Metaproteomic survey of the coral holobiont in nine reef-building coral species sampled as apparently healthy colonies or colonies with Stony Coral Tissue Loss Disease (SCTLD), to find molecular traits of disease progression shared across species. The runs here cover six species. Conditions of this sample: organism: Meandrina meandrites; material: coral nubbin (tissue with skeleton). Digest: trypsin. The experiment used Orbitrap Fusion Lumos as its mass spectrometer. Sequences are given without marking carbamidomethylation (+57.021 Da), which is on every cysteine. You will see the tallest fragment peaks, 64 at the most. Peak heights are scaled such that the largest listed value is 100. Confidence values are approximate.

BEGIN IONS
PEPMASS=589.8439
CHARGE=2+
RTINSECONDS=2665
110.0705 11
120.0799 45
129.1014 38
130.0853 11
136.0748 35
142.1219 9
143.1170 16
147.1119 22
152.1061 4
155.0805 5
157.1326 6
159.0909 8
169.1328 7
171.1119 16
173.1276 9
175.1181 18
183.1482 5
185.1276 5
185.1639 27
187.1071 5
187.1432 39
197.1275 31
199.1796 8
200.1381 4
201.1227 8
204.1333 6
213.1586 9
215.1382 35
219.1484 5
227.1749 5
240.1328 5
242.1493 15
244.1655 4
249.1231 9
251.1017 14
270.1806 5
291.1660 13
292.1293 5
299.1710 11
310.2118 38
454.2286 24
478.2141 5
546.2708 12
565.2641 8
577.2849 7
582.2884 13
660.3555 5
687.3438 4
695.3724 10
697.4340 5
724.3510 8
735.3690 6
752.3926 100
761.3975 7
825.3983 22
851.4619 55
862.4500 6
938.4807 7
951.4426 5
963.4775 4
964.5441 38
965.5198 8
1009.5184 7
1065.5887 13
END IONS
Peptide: LTLVGLQYSGK (confidence 99%)
Chemical formula: C54H91N13O16 | Mass error: +2.2 ppm | Intensity explained: 69% | Backbone bonds with an ion: 10 of 10 | Measured neutral mass: 1177.673 Da | Cleavage: one end was not made by the enzyme | Residues the ladder does not order: none
Peak assignments: {"129.1014": "y1-H2O", "130.0853": "y1-NH3", "136.0748": "immonium Y", "143.1170": "int. GL-CO", "147.1119": "y1", "171.1119": "int. GL", "185.1639": "int. LV-CO", "187.1071": "y2-NH3", "187.1432": "a2", "197.1275": "b2-H2O", "204.1333": "y2", "213.1586": "int. LV", "215.1382": "b2", "242.1493": "int. LQ", "251.1017": "int. YS", "270.1806": "int. LVG", "291.1660": "y3", "292.1293": "int. QY", "299.1710": "int. GLQ", "310.2118": "b3-H2O", "454.2286": "y4", "565.2641": "y5-NH3", "582.2884": "y5", "695.3724": "y6", "735.3690": "y7-NH3", "752.3926": "y7", "851.4619": "y8", "964.5441": "y9", "1065.5887": "y10"}